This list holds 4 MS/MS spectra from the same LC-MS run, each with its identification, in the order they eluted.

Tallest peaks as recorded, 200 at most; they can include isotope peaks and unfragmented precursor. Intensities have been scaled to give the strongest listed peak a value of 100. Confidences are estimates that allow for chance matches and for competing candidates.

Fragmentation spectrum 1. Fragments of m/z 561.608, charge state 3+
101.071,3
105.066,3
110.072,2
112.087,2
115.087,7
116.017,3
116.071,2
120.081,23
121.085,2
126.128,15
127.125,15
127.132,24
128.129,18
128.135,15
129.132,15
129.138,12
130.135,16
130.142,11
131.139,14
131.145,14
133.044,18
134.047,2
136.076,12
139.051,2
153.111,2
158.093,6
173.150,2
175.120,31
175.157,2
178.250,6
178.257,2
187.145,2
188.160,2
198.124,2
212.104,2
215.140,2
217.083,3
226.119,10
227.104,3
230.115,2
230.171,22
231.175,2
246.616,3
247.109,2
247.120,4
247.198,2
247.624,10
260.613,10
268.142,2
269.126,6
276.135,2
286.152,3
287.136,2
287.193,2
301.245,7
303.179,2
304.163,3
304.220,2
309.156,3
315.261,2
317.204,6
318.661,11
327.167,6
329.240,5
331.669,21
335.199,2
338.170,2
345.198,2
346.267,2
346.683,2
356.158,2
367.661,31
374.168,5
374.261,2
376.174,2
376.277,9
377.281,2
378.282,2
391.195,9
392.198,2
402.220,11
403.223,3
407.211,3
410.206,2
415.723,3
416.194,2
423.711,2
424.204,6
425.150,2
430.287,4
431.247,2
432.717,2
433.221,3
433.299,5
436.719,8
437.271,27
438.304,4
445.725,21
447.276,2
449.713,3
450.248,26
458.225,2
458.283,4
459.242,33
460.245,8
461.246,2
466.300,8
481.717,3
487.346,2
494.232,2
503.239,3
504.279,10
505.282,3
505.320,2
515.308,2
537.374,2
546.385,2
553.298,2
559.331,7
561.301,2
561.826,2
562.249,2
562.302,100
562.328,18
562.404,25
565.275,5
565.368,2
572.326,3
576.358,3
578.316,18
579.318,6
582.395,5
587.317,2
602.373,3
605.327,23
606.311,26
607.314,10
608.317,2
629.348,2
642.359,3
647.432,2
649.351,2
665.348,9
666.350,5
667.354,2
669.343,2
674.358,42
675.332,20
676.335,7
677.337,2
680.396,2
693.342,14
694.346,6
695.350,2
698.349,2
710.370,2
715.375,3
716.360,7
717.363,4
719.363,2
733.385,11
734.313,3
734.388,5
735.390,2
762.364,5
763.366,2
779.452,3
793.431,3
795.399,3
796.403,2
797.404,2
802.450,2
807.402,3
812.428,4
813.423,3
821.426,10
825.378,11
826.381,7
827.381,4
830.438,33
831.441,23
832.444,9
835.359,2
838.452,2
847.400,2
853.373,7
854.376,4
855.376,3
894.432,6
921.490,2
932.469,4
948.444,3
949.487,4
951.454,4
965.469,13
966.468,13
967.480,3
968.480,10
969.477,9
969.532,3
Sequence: [TMT6plex]-GDGFSC[Carbamidomethyl]PQTISER
Certainty: 99%
Modifications: a TMT 6/10/11-plex tag on the N-terminus and carbamidomethylation on C6 | Bonds covered: 12 of 12 | Order not shown by the fragments: none
Annotation:
mz,ion
101.07,Imm-Q
112.09,Imm-R-NH3
120.08,Imm-F
121.09,Imm-F 13C
126.13,tag reporter
127.13,tag reporter
127.13,tag reporter
128.13,tag reporter
128.14,tag reporter
129.13,tag reporter
129.14,tag reporter
130.14,tag reporter
130.14,tag reporter
131.14,tag reporter
131.15,tag reporter
133.04,Imm-C(cam)
134.05,Imm-C(cam) 13C
158.09,y1-NH3
175.12,y1
230.17,tag ion
231.18,tag ion 13C
286.15,y2-H2O
287.14,y2-NH3
287.19,b1
304.16,y2
309.16,internal PQT-H2O
327.17,internal PQT
374.17,y3-NH3
391.20,y3
392.20,y3 13C
402.22,b2
403.22,b2 13C
407.21,y7-NH3(2+)
415.72,y7(2+)
431.25,a3
459.24,b3
460.25,b3 13C
461.25,b3 13C2
504.28,y4
505.28,y4 13C
578.32,a4
579.32,a4 13C
587.32,y5-H2O
605.33,y5
606.31,b4
607.31,b4 13C
608.32,b4 13C2
665.35,a5
666.35,a5 13C
667.35,a5 13C2
675.33,b5-H2O
676.34,b5-H2O 13C
677.34,b5-H2O 13C2
693.34,b5
694.35,b5 13C
695.35,b5 13C2
715.38,y6-H2O
716.36,y6-NH3
717.36,y6-NH3 13C
733.39,y6
734.39,y6 13C
735.39,y6 13C2
812.43,y7-H2O
825.38,a6
826.38,a6 13C
827.38,a6 13C2
830.44,y7
831.44,y7 13C
832.44,y7 13C2
835.36,b6-H2O
853.37,b6
854.38,b6 13C
855.38,b6 13C2

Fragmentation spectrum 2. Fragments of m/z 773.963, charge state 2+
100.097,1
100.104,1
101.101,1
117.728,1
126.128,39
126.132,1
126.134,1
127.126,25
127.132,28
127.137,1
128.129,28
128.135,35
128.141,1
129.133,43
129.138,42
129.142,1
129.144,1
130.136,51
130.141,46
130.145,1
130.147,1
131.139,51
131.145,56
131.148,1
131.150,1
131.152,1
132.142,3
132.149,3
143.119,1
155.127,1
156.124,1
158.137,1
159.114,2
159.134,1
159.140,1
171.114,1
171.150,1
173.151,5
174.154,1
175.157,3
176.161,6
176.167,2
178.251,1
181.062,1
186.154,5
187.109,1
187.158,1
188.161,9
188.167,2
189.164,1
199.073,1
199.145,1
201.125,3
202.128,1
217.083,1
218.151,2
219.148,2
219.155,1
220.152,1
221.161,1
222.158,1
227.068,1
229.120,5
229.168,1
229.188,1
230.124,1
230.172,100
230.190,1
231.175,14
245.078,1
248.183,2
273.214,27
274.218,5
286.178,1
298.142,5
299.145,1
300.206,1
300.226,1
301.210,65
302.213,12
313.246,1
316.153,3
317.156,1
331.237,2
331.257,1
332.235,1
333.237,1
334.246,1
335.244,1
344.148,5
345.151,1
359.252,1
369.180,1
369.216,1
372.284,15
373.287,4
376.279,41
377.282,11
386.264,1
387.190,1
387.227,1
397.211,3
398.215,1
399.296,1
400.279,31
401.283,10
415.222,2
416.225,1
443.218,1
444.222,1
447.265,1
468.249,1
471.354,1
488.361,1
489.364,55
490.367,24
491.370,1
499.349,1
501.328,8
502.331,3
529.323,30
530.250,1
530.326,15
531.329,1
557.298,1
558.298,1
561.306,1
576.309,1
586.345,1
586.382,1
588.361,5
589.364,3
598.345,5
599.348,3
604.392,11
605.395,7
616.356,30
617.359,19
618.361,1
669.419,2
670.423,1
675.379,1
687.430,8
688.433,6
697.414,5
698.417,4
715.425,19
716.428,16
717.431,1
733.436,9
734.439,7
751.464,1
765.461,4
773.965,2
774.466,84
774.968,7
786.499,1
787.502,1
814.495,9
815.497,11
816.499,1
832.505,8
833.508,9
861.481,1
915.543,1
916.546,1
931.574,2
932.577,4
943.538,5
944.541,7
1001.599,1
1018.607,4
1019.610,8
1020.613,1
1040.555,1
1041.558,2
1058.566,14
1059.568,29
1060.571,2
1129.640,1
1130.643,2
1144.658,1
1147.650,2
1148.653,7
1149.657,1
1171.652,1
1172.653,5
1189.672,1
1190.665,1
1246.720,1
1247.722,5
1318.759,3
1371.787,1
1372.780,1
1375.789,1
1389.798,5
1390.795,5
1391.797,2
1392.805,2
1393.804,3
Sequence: [TMT6plex]-AVESVVEDIK[TMT6plex]
Certainty: 99%
Modifications: a TMT 6/10/11-plex tag on the N-terminus and a TMT 6/10/11-plex tag on K10 | Bonds covered: 9 of 9 | Order not shown by the fragments: none
Annotation:
mz,ion
126.13,tag reporter
126.13,tag reporter
126.13,tag reporter
127.13,tag reporter
127.13,tag reporter
127.14,tag reporter
128.13,tag reporter
128.14,tag reporter
128.14,tag reporter
129.13,tag reporter
129.14,tag reporter
129.14,tag reporter
129.14,tag reporter
130.14,tag reporter
130.14,tag reporter
130.15,tag reporter
130.15,tag reporter
131.14,tag reporter
131.15,tag reporter
131.15,tag reporter
131.15,tag reporter
159.11,internal SV-CO
171.15,internal VV-CO
187.11,internal SV
199.07,internal ES-H2O
199.15,internal VV
201.13,internal VE-CO
202.13,internal VE-CO 13C
217.08,internal ES
227.07,internal ED-H2O
229.12,internal VE
230.12,internal VE 13C
230.17,tag ion
231.18,tag ion 13C
245.08,internal ED
273.21,a1
274.22,a1 13C
286.18,internal SVV
298.14,internal VES-H2O
299.15,internal VES-H2O 13C
301.21,b1
302.21,b1 13C
316.15,internal VES
317.16,internal VES 13C
344.15,internal VED
345.15,internal VED 13C
359.25,y1-NH3
372.28,a2
373.29,a2 13C
376.28,y1
377.28,y1 13C
400.28,b2
401.28,b2 13C
415.22,internal VESV
416.23,internal VESV 13C
443.22,internal VVED
471.35,y2-H2O
489.36,y2
490.37,y2 13C
491.37,y2 13C2
501.33,a3
502.33,a3 13C
529.32,b3
530.33,b3 13C
531.33,b3 13C2
586.38,y3-H2O
588.36,a4
589.36,a4 13C
598.35,b4-H2O
599.35,b4-H2O 13C
604.39,y3
605.40,y3 13C
616.36,b4
617.36,b4 13C
618.36,b4 13C2
687.43,a5
688.43,a5 13C
697.41,b5-H2O
698.42,b5-H2O 13C
715.43,b5
716.43,b5 13C
717.43,b5 13C2
733.44,y4
734.44,y4 13C
773.97,parent(2+)
786.50,a6
787.50,a6 13C
814.50,b6
832.51,y5
915.54,a7
931.57,y6
943.54,b7
1018.61,y7
1040.56,b8-H2O
1058.57,b8
1129.64,y8-H2O
1147.65,y8
1171.65,b9
1246.72,y9

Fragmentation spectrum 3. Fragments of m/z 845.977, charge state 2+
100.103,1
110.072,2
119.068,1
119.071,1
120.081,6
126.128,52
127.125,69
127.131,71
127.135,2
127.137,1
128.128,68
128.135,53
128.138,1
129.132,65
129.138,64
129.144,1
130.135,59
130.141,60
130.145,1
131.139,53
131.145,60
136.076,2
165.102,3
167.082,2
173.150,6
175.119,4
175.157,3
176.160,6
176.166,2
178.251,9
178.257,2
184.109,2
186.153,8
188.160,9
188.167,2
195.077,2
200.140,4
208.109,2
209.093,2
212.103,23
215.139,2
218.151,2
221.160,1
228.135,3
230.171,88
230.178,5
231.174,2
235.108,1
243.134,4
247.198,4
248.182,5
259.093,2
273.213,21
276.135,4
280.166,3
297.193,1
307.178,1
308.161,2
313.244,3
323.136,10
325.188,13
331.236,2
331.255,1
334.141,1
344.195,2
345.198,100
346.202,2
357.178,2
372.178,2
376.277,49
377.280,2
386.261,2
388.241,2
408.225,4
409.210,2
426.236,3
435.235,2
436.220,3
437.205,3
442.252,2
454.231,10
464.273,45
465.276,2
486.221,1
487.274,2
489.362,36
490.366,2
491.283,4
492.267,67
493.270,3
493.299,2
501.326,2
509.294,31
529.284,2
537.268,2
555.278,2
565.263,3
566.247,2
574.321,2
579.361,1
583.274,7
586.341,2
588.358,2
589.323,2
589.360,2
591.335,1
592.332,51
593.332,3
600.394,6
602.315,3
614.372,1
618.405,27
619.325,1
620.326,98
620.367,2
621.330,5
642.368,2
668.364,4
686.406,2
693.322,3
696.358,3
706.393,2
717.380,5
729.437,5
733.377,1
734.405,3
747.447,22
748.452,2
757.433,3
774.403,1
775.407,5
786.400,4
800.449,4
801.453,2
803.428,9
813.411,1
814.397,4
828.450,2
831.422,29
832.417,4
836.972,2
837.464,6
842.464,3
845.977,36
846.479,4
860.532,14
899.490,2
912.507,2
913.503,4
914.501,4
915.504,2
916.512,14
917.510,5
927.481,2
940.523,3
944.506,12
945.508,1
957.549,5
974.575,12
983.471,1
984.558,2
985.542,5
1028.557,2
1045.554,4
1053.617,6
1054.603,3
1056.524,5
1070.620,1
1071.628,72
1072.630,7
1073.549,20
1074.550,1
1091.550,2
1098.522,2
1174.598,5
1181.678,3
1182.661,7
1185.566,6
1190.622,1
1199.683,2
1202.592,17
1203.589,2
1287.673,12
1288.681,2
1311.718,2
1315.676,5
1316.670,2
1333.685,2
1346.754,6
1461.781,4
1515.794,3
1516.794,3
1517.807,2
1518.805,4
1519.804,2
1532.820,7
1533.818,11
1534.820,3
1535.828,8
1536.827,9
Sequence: [TMT6plex]-DFQPNLEELK[TMT6plex]
Certainty: 99%
Modifications: a TMT 6/10/11-plex tag on the N-terminus and a TMT 6/10/11-plex tag on K10 | Bonds covered: 9 of 9 | Order not shown by the fragments: none
Annotation:
mz,ion
120.08,Imm-F
126.13,tag reporter
127.13,tag reporter
127.13,tag reporter
127.14,tag reporter
127.14,tag reporter
128.13,tag reporter
128.14,tag reporter
128.14,tag reporter
129.13,tag reporter
129.14,tag reporter
129.14,tag reporter
130.14,tag reporter
130.14,tag reporter
130.15,tag reporter
131.14,tag reporter
131.15,tag reporter
184.11,internal PN-CO
200.14,internal NL-CO
212.10,internal PN
215.14,internal LE-CO
228.14,internal NL
230.17,tag ion
231.17,tag ion 13C
243.13,internal LE
259.09,internal EE
276.14,internal FQ
325.19,internal PNL
345.20,b1
346.20,b1 13C
357.18,internal NLE
372.18,internal LEE
376.28,y1
377.28,y1 13C
454.23,internal PNLE
464.27,a2
465.28,a2 13C
486.22,internal NLEE
489.36,y2
490.37,y2 13C
492.27,b2
493.27,b2 13C
583.27,internal PNLEE
592.33,a3
593.33,a3 13C
600.39,y3-H2O
602.32,b3-H2O
618.41,y3
620.33,b3
621.33,b3 13C
696.36,internal PNLEEL
717.38,b4
729.44,y4-H2O
747.45,y4
748.45,y4 13C
803.43,a5
813.41,b5-H2O
814.40,b5-NH3
831.42,b5
836.97,parent-H2O(2+)
837.46,parent-NH3(2+)
845.98,parent(2+)
846.48,parent(2+) 13C
860.53,y5
916.51,a6
917.51,a6 13C
927.48,b6-NH3
944.51,b6
945.51,b6 13C
957.55,y6-NH3
974.58,y6
1045.55,a7
1053.62,y7-H2O
1054.60,y7-NH3
1056.52,b7-NH3
1071.63,y7
1072.63,y7 13C
1073.55,b7
1074.55,b7 13C
1174.60,a8
1181.68,y8-H2O
1182.66,y8-NH3
1185.57,b8-NH3
1199.68,y8
1202.59,b8
1203.59,b8 13C
1315.68,b9
1316.67,b9 13C
1346.75,y9

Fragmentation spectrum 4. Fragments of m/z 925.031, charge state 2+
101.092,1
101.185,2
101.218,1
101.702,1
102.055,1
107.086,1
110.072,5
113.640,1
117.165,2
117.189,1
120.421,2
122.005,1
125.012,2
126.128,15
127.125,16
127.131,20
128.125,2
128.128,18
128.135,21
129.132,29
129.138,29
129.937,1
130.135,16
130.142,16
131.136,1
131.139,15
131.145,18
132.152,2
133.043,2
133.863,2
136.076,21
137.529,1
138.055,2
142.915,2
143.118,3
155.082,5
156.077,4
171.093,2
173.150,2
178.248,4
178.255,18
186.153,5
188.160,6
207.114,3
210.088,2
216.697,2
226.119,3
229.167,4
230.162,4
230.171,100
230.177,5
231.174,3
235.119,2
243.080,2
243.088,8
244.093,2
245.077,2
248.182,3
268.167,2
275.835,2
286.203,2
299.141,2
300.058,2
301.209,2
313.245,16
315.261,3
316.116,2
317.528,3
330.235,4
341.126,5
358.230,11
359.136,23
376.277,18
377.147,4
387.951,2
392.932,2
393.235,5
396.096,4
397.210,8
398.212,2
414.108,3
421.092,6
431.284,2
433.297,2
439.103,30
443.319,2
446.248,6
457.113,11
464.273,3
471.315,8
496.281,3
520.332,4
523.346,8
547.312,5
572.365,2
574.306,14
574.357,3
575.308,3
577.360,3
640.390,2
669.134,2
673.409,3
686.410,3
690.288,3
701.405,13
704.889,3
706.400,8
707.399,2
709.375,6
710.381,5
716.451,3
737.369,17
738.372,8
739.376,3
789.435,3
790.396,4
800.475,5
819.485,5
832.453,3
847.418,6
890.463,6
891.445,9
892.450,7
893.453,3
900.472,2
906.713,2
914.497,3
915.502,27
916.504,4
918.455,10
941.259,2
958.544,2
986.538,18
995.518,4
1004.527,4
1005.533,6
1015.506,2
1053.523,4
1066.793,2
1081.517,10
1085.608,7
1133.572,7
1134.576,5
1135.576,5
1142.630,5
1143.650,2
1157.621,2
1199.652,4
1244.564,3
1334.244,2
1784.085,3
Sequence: [TMT6plex]-YALEIIQGPDSGK[TMT6plex]
Certainty: 90%
Modifications: a TMT 6/10/11-plex tag on the N-terminus and a TMT 6/10/11-plex tag on K13 | Bonds covered: 9 of 12 | Order not shown by the fragments: I6-Q7, G8-D10
Annotation:
mz,ion
102.06,Imm-E
126.13,tag reporter
127.13,tag reporter
127.13,tag reporter
128.13,tag reporter
128.13,tag reporter
128.14,tag reporter
129.13,tag reporter
129.14,tag reporter
130.14,tag reporter
130.14,tag reporter
131.14,tag reporter
131.14,tag reporter
131.15,tag reporter
136.08,Imm-Y
230.17,tag ion
231.17,tag ion 13C
376.28,y1
393.24,b1
433.30,y2
464.27,b2
520.33,y3
577.36,b3
706.40,b4
707.40,b4 13C
789.44,y6
819.49,b5
900.47,y7-NH3

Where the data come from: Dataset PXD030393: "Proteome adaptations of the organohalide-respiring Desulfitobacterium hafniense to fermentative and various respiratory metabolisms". The sample was taken from Desulfitobacterium hafniense DCB-2. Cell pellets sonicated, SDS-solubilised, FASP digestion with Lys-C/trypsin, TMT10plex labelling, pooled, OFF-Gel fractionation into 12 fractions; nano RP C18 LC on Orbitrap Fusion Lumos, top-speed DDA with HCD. Experimental condition: strain: DCB-2; material: cells; extract: OFF-Gel peptide fraction; fraction: 01. The protease used was trypsin. Spectra were recorded on Orbitrap Fusion Lumos using HCD fragmentation.